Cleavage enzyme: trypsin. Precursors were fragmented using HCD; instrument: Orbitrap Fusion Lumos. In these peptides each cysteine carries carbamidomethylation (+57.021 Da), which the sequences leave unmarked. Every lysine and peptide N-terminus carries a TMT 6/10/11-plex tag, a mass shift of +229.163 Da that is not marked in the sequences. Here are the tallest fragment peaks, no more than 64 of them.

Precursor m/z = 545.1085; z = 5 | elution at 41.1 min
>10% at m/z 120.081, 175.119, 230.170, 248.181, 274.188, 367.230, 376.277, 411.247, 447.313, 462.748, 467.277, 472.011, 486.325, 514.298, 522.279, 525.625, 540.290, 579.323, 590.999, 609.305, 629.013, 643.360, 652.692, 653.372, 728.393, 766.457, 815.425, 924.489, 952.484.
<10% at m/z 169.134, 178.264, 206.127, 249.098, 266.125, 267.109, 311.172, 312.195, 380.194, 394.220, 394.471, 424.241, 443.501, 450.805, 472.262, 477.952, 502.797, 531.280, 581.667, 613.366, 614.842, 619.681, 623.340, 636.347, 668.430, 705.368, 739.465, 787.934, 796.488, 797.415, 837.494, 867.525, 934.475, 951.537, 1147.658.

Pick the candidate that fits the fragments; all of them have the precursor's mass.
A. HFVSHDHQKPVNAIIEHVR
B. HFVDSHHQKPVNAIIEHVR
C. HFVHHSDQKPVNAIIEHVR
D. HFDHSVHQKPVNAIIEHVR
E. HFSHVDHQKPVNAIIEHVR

Result: B, HFVDSHHQKPVNAIIEHVR. b and y ions that find a matching peak: 20 for A, 22 for B, 19 for C, 19 for D and 19 for E.

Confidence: confident, 99%
Peak identities:
| m/z | ion |
|---|---|
| 175.119 | y_1 |
| 274.188 | y_2 |
| 411.247 | y_3 |
| 206.127 | y_3²⁺ |
| 540.290 | y_4 |
| 653.372 | y_5 |
| 766.457 | y_6 |
| 837.494 | y_7 |
| 951.537 | y_8 |
| 1147.658 | y_10 |
| 367.230 | b_1 |
| 514.298 | b_2 |
| 613.366 | b_3 |
| 728.393 | b_4 |
| 815.425 | b_5 |
| 952.484 | b_6 |
| 609.305 | b_8²⁺ |
| 787.934 | b_9²⁺ |
| 525.625 | b_9³⁺ |
| 590.999 | b_11³⁺ |
| 629.013 | b_12³⁺ |
| 652.692 | b_13³⁺ |
| 394.220 | y_3-NH3 |
| 522.279 | y_4-H2O |
| 636.347 | y_5-NH3 |
| 797.415 | b_5-H2O |
| 934.475 | b_6-H2O |
| 924.489 | a_6 |
| 249.098 | EH-H2O internal |
| 266.125 | HQ internal |
| 267.109 | EH internal |
| 311.172 | PVN internal |
| 380.194 | IEH internal |
| 486.325 | QK internal |
| 668.430 | KPVN internal |
| 120.081 | F immonium |
| 230.170 | tag ion |